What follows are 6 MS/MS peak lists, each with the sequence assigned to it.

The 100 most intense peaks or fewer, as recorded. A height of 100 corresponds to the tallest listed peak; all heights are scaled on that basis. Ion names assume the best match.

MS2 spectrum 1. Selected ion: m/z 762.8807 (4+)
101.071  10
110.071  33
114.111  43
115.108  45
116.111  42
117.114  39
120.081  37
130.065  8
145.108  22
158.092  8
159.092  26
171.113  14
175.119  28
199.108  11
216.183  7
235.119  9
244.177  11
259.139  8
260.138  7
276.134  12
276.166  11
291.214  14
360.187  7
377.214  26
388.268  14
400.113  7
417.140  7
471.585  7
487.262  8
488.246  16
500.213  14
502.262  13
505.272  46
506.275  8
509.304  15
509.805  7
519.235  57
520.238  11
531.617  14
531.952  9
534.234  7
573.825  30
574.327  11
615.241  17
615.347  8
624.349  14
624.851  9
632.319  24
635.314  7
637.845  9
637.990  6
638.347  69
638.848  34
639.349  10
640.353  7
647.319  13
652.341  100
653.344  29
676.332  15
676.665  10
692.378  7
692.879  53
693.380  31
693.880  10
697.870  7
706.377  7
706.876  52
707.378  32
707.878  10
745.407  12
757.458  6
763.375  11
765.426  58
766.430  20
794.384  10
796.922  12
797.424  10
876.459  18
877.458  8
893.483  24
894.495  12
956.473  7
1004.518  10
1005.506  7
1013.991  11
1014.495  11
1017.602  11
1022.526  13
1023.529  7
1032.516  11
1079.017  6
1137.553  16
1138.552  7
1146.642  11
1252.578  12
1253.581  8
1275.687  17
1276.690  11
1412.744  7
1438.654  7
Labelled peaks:
ion	m/z
y1 +R	175.12
y2 +T	276.17
y3 +T	377.21
y4 +Q	505.27
y5 +F	652.34
y6 +L	765.43
y7 +Q	893.48
y8 +E	1022.53
y9 +D	1137.55
y10 +D	1252.58
y11 +W	1438.65
b1 +[iTRAQ4plex]-V	244.18
b3 +C[Carbamidomethyl]D	519.24
b4 +L	632.32
b5 +L	745.41
b6 +K[iTRAQ4plex]	1017.60
b6++	509.30
b7 +E	1146.64
b7++	573.83
b8 +E	1275.69
b8++	638.35
b9 +H	1412.74
b9++	706.88
b9+++	471.59
b13++	956.47
b13+++	637.99
b14++ +D	1013.99
b14+++	676.33
y1-NH3	158.09
y2-NH3	259.14
y3-NH3	360.19
y4-H2O	487.26
y4-NH3	488.25
y5-NH3	635.31
y7-NH3	876.46
y8-H2O	1004.52
y8-NH3	1005.51
b9-H2O++	697.87
b11-H2O++	796.92
a1	216.18
internal PT-CO	171.11
internal PT	199.11
internal HP	235.12
internal FQ	276.13
internal WDD	417.14
internal PTWD	500.21
internal PTWDD	615.24
imm(Q)	101.07
imm(H)	110.07
imm(F)	120.08
imm(W)	159.09
intact tag	145.11
tag reporter	114.11
tag reporter	115.11
tag reporter	116.11
tag reporter	117.11
y4 13C	506.28
b6++ 13C	509.81
b3 13C	520.24
b7++ 13C	574.33
b8++ 13C	638.85
b8++ 13C2	639.35
y5 13C	653.34
b14+++ 13C	676.67
b9++ 13C	707.38
b9++ 13C2	707.88
y6 13C	766.43
b11-H2O++ 13C	797.42
y7-NH3 13C	877.46
b14++ 13C	1014.50
y8 13C	1023.53
y9 13C	1138.55
y10 13C	1253.58
b8 13C	1276.69
ID: [iTRAQ4plex]-VC[Carbamidomethyl]DLLK[iTRAQ4plex]EEHPTWDDEQLFQTTR 99%
Calculated monoisotopic mass: 3047.4902 Da
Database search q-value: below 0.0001

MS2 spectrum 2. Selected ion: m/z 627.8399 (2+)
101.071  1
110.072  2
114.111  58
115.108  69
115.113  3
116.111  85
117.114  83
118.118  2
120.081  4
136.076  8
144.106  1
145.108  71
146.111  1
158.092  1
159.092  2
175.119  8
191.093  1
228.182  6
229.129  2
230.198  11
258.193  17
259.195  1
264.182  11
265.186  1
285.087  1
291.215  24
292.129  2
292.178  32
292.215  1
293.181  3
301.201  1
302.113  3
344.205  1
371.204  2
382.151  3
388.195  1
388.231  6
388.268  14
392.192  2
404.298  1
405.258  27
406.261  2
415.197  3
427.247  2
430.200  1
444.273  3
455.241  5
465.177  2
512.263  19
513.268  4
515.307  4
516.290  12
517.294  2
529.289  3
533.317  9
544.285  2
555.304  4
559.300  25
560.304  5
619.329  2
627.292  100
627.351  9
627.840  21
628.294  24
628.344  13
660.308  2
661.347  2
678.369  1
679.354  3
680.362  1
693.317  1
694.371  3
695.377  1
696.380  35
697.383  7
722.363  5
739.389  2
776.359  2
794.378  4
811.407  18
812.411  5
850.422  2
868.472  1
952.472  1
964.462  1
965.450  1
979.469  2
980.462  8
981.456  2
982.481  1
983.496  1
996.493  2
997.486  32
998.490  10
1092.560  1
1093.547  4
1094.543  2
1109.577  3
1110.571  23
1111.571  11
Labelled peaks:
ion	m/z
y1 +K[iTRAQ4plex]	291.22
y2 +N	405.26
y3 +Q	533.32
y4 +Y	696.38
y5 +D	811.41
y6 +W	997.49
b1 +[iTRAQ4plex]-I	258.19
b2 +W	444.27
b3 +D	559.30
b4 +Y	722.36
b5 +Q	850.42
b6 +N	964.46
y2-NH3	388.23
y3-H2O	515.31
y3-NH3	516.29
y4-H2O	678.37
y4-NH3	679.35
y5-NH3	794.38
y6-H2O	979.47
y6-NH3	980.46
a1	230.20
a4	694.37
p-NH3++	619.33
p++	627.84
internal YQ	292.13
internal WD	302.11
internal WDY	465.18
imm(Q)	101.07
imm(Y)	136.08
imm(W)	159.09
intact tag	145.11
tag reporter	114.11
tag reporter	115.11
tag reporter	115.11
tag reporter	116.11
tag reporter	117.11
tag reporter 13C	118.12
intact tag 13C	146.11
b1 13C	259.20
y2 13C	406.26
y3-NH3 13C	517.29
b3 13C	560.30
p++ 13C	628.34
y4-NH3 13C	680.36
a4 13C	695.38
y4 13C	697.38
y5 13C	812.41
y6 13C	998.49
ID: [iTRAQ4plex]-IWDYQNK[iTRAQ4plex] 99%
Calculated monoisotopic mass: 1253.6648 Da
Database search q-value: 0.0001

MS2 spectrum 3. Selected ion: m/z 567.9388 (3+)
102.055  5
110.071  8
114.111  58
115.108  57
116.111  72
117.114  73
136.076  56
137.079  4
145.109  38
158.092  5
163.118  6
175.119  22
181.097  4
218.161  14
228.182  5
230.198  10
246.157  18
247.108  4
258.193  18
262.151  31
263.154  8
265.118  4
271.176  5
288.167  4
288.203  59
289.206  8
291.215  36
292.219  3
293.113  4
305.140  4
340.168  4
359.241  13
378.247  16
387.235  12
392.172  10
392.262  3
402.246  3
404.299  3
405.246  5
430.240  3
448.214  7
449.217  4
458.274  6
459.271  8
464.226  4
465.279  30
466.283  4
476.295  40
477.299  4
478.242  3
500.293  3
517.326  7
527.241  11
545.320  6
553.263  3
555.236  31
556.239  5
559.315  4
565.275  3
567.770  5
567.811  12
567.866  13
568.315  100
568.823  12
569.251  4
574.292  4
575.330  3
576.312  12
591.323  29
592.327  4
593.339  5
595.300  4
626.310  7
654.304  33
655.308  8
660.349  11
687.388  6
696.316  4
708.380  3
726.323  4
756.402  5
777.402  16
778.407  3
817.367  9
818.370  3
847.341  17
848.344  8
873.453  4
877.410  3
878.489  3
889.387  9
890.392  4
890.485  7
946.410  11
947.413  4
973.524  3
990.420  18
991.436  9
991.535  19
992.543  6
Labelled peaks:
ion	m/z
y1 +K[iTRAQ4plex]	291.22
y2 +S	378.25
y3 +S	465.28
y4 +Q	593.34
y5 +Y	756.40
y8++ +VYE	574.29
b2 +[iTRAQ4plex]-SC[Carbamidomethyl]	392.17
b3 +Y	555.24
b4 +V	654.30
b5 +Y	817.37
b6 +E	946.41
y4-H2O	575.33
y4-NH3	576.31
y4-H2O++	288.17
a3	527.24
a4	626.31
imm(E)	102.06
imm(Y)	136.08
intact tag	145.11
tag reporter	114.11
tag reporter	115.11
tag reporter	116.11
tag reporter	117.11
imm(Y) 13C	137.08
y1 13C	292.22
y3 13C	466.28
b3 13C	556.24
b4 13C	655.31
b5 13C	818.37
b6 13C	947.41
ID: [iTRAQ4plex]-SC[Carbamidomethyl]YVYEYQSSK[iTRAQ4plex] 99%
Calculated monoisotopic mass: 1700.7960 Da
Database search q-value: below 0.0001

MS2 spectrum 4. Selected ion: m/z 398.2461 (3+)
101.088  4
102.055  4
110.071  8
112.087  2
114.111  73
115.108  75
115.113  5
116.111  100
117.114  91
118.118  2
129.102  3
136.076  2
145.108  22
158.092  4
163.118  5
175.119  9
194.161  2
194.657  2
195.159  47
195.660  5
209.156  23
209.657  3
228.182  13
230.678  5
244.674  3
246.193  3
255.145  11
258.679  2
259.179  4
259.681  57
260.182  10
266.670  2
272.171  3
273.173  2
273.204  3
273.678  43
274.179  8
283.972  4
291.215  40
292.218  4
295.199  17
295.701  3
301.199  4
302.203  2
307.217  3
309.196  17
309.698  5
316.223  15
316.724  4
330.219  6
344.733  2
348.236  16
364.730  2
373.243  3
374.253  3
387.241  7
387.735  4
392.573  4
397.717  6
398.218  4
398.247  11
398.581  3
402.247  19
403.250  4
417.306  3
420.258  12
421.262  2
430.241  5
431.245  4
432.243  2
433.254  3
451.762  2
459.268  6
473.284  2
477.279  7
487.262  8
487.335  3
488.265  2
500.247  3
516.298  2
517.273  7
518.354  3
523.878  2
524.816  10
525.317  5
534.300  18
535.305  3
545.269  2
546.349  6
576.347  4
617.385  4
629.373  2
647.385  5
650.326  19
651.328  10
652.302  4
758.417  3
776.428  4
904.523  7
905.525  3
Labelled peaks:
ion	m/z
y1 +K[iTRAQ4plex]	291.22
y2 +G	348.24
y3 +E	477.28
y4 +V	576.35
y6 +AE	776.43
b1 +[iTRAQ4plex]-K[iTRAQ4plex]	417.31
b1++	209.16
b2++ +A	244.67
b3 +E	617.39
b3++	309.20
b6++ +VEG	451.76
y1-H2O	273.20
y3-H2O	459.27
y6-H2O	758.42
p-NH3+++	392.57
p+++	398.25
imm(E)	102.06
intact tag	145.11
tag reporter	114.11
tag reporter	115.11
tag reporter	115.11
tag reporter	116.11
tag reporter	117.11
tag reporter 13C	118.12
b1++ 13C	209.66
y1 13C	292.22
b3++ 13C	309.70
p+++ 13C	398.58
ID: [iTRAQ4plex]-K[iTRAQ4plex]AEVEGK[iTRAQ4plex] 98%
Calculated monoisotopic mass: 1191.7189 Da
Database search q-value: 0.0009

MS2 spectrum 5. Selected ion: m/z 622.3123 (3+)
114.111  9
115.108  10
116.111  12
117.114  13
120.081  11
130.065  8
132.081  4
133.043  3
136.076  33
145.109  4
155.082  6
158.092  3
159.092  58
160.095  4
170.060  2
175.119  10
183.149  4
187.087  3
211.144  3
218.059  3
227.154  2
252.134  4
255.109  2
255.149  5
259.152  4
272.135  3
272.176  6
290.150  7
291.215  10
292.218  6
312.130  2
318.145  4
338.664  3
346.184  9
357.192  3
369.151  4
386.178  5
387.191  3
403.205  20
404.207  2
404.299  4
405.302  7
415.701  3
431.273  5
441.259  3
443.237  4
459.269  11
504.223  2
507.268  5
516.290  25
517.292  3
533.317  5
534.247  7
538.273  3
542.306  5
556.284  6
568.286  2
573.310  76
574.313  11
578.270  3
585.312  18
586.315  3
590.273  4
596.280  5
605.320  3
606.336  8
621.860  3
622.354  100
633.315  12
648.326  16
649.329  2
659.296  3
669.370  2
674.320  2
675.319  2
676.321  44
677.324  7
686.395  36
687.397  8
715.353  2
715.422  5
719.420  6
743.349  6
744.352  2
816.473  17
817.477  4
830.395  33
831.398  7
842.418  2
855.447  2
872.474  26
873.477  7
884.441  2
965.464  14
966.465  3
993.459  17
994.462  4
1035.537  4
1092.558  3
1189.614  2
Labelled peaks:
ion	m/z
y1 +R	175.12
y4 +GGN	403.21
y6 +GL	573.31
y7 +L	686.40
y8 +W	872.47
y9 +Y	1035.54
y10 +G	1092.56
y11 +P	1189.61
b1 +[iTRAQ4plex]-N	259.15
b2 +S	346.18
b3 +L	459.27
b4 +G	516.29
b5 +C[Carbamidomethyl]	676.32
b7 +PG	830.40
b8 +Y	993.46
y1-NH3	158.09
y2-NH3	272.14
y4-NH3	386.18
y6-NH3	556.28
y7-NH3	669.37
y8-NH3	855.45
y10-NH3++	538.27
b3-H2O	441.26
b5-NH3	659.30
a3	431.27
a5	648.33
a8	965.46
internal PG	155.08
internal GC[Carbamidomethyl]	218.06
internal PGY	318.15
internal WLG	357.19
internal PGYW	504.22
imm(C(cam))	133.04
imm(Y)	136.08
imm(W)	159.09
intact tag	145.11
tag reporter	114.11
tag reporter	115.11
tag reporter	116.11
tag reporter	117.11
imm(W) 13C	160.10
y4 13C	404.21
b4 13C	517.29
y6 13C	574.31
a5 13C	649.33
b5 13C	677.32
y7 13C	687.40
b7 13C	831.40
y8 13C	873.48
a8 13C	966.47
b8 13C	994.46
ID: [iTRAQ4plex]-NSLGC[Carbamidomethyl]PGYWLGLGGNR 99%
Calculated monoisotopic mass: 1863.9172 Da
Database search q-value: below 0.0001

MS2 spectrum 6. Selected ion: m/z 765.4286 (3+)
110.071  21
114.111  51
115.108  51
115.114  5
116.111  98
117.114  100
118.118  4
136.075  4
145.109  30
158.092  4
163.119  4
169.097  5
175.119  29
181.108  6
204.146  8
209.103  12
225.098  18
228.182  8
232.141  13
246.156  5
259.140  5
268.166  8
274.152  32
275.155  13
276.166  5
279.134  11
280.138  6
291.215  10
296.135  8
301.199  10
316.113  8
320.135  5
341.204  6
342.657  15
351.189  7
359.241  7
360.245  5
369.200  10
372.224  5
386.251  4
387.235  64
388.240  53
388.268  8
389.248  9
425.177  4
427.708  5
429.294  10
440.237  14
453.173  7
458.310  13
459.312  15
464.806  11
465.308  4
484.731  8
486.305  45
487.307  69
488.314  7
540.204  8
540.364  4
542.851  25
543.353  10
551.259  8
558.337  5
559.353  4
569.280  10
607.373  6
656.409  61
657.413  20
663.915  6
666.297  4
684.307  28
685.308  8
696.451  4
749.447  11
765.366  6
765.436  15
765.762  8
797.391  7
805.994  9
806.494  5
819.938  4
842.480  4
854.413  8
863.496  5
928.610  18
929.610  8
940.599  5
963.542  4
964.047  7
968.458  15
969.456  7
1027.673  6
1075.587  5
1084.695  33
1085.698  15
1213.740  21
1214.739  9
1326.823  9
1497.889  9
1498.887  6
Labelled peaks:
ion	m/z
y1 +R	175.12
y2 +T	276.17
y5 +AVL	559.35
y6 +P	656.41
y7 +K[iTRAQ4plex]	928.61
y7++	464.81
y8 +V	1027.67
y9 +G	1084.70
y9++	542.85
y10 +E	1213.74
y10++	607.37
y11 +L	1326.82
y11++	663.92
y13 +GN	1497.89
y13++	749.45
y14++ +L	805.99
y15++ +D	863.50
y17++ +AE	963.54
b1 +[iTRAQ4plex]-S	232.14
b2 +H	369.20
b3 +A	440.24
b4 +E	569.28
b5 +D	684.31
b5++	342.66
b6 +L	797.39
b7 +G	854.41
b7++	427.71
b8 +N	968.46
b8++	484.73
b13++	819.94
y1-NH3	158.09
y2-NH3	259.14
y3-NH3	372.22
b2-H2O	351.19
b5-H2O	666.30
a1	204.15
a2	341.20
internal PA	169.10
internal HA-CO	181.11
internal HA	209.10
internal PAV	268.17
internal AED	316.11
internal GVK[iTRAQ4plex]	429.29
internal HAED	453.17
internal VK[iTRAQ4plex]PA	540.36
internal EGVK[iTRAQ4plex]	558.34
imm(H)	110.07
intact tag	145.11
tag reporter	114.11
tag reporter	115.11
tag reporter	115.11
tag reporter	116.11
tag reporter	117.11
tag reporter 13C	118.12
y7++ 13C	465.31
y9++ 13C	543.35
y6 13C	657.41
b5 13C	685.31
y14++ 13C	806.49
y7 13C	929.61
y17++ 13C	964.05
b8 13C	969.46
y9 13C	1085.70
y10 13C	1214.74
y13 13C	1498.89
ID: [iTRAQ4plex]-SHAEDLGNLEGVK[iTRAQ4plex]PAVLTR 99%
Calculated monoisotopic mass: 2293.2634 Da
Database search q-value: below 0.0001

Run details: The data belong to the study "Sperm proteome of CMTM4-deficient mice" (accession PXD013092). Sample organism: Mus musculus. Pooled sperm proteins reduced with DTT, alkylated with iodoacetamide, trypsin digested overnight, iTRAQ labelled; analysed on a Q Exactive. Experimental condition: material: sperm; itraq mix: Cmtm4 knockout and wild type. The enzyme used for digestion was trypsin. The measurements were made on Q Exactive.